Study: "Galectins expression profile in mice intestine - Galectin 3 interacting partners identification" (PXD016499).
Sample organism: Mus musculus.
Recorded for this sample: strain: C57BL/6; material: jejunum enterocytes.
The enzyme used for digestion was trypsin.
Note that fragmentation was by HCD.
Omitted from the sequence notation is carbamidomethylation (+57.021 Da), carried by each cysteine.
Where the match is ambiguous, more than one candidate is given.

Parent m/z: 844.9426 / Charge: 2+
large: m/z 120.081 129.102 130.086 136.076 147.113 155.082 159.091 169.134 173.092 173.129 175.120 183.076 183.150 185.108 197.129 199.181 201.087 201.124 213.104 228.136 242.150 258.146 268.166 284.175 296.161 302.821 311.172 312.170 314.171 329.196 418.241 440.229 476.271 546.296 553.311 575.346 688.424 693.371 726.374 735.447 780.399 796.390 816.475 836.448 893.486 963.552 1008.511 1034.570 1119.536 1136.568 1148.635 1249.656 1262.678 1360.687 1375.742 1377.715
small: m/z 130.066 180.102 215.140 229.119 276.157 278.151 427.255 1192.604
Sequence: (+26)-VWQLQDLSFQTAAR, probability 85%
PTMs: an acetaldehyde adduct on the N-terminus
Matched intensity: 51%
Backbone bonds with an ion: 10 of 13
From protein: UDP-glucose:glycoprotein glucosyltransferase 1 (Uggt1, Q6P5E4)
Residues: 320-333
Observed mass: 1687.871 Da
Stretches of unproven order: V1-W2, T11-A13
Annotated peaks: 120.081 = Imm-F, 155.082 = internal-TA-H2O, 159.091 = Imm-W, 173.092 = internal-TA, 173.129 = internal-LS-CO, 175.120 = y_1, 201.124 = internal-LS, 229.119 = internal-DL, 242.150 = internal-QL, 284.175 = a_2, 312.170 = b_2, 418.241 = y_4, 440.229 = b_3, 546.296 = y_5, 553.311 = b_4, 693.371 = y_6, 780.399 = y_7, 796.390 = b_6, 893.486 = y_8, 1008.511 = y_9, 1119.536 = y_10-NH3, 1136.568 = y_10, 1249.656 = y_11, 1360.687 = y_12-NH3, 1377.715 = y_12